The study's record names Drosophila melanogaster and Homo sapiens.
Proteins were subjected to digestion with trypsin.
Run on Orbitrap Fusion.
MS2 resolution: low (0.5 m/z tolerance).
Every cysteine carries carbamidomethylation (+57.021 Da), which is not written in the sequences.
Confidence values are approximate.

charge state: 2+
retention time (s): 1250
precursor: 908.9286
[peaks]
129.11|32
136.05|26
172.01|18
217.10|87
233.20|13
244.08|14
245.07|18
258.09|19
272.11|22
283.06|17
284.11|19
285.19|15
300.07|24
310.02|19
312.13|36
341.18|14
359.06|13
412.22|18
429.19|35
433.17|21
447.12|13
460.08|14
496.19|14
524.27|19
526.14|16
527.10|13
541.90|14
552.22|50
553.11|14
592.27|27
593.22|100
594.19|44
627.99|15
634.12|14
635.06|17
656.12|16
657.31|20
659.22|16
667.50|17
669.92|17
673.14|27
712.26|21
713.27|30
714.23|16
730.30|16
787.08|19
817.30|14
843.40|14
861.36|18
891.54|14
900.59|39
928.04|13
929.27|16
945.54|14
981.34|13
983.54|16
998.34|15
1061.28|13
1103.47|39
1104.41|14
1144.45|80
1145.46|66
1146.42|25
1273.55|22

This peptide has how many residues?
Its length is 15 residues.

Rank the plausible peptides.
MINGQEPSVMHPWYK
Chance of being right: 99%

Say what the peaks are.
129.11 y1-18, 136.05 imm(Y), 217.10 a2, 245.07 b2, 310.02 y2, 341.18 b3-18, 359.06 b3, 496.19 y3, 524.27 y8(2+), 526.14 b5-18, 593.22 y4, 594.19 y4 M+1, 656.12 b6-17, 673.14 b6, 712.26 y5-18, 713.27 y5-17, 714.23 y5-17 M+1, 730.30 y5, 787.08 y13(2+), 843.40 y6-18 or y14(2+), 861.36 y6, 1144.45 y9, 1145.46 y9 M+1, 1273.55 y10

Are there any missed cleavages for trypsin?
Missed sites: 0.

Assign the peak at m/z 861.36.
You are looking at y6 at m/z 861.36, which corresponds to the last 6 residues (MHPWYK), charge 1+.